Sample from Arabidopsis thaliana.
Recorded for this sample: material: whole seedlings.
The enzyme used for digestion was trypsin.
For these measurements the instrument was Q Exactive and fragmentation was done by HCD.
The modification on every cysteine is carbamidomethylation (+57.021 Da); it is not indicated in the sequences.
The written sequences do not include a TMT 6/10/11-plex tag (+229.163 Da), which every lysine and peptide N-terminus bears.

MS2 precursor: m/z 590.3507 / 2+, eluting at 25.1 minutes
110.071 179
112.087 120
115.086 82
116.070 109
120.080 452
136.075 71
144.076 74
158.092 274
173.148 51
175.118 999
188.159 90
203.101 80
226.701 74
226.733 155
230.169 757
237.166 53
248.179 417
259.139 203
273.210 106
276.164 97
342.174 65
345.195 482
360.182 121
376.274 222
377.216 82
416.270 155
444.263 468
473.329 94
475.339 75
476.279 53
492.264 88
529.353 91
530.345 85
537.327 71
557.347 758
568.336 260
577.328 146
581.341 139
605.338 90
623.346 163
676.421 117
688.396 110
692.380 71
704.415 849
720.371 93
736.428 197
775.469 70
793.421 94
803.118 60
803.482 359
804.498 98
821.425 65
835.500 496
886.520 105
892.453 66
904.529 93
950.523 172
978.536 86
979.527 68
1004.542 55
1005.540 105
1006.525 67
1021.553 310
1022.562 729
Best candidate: DVIFVTTR
ID confidence: very strong, 99%
Formula: C51[13C]4H91N12[15N]O15
Monoisotopic mass: 1178.6862 Da
Mass error: +0.5 ppm
Share of listed intensity explained: 62%
Cleavages seen: 7 of 7
Labelled peaks:
110.071 179 unknown
112.087 120 immonium R-NH3
115.086 82 unknown
116.070 109 unknown
120.080 452 immonium F
136.075 71 unknown
144.076 74 unknown
158.092 274 y1-NH3
173.148 51 unknown
175.118 999 y1
188.159 90 unknown
203.101 80 int TT
226.701 74 unknown
226.733 155 unknown
230.169 757 intact tag
237.166 53 unknown
248.179 417 unknown
259.139 203 y2-NH3
273.210 106 unknown
276.164 97 y2
342.174 65 unknown
345.195 482 b1
360.182 121 y3-NH3
376.274 222 unknown
377.216 82 y3
416.270 155 a2
444.263 468 b2
473.329 94 unknown
475.339 75 unknown
476.279 53 y4
492.264 88 unknown
529.353 91 a3
530.345 85 unknown
537.327 71 unknown
557.347 758 b3
568.336 260 unknown
577.328 146 unknown
581.341 139 p-H2O++
605.338 90 y5-H2O
623.346 163 y5
676.421 117 a4
688.396 110 unknown
692.380 71 unknown
704.415 849 b4
720.371 93 unknown
736.428 197 y6
775.469 70 unknown
793.421 94 unknown
803.118 60 unknown
803.482 359 b5
804.498 98 b5 M+1
821.425 65 unknown
835.500 496 y7
886.520 105 b6-H2O
892.453 66 unknown
904.529 93 b6
950.523 172 unknown
978.536 86 unknown
979.527 68 unknown
1004.542 55 unknown
1005.540 105 unknown
1006.525 67 unknown
1021.553 310 unknown
1022.562 729 unknown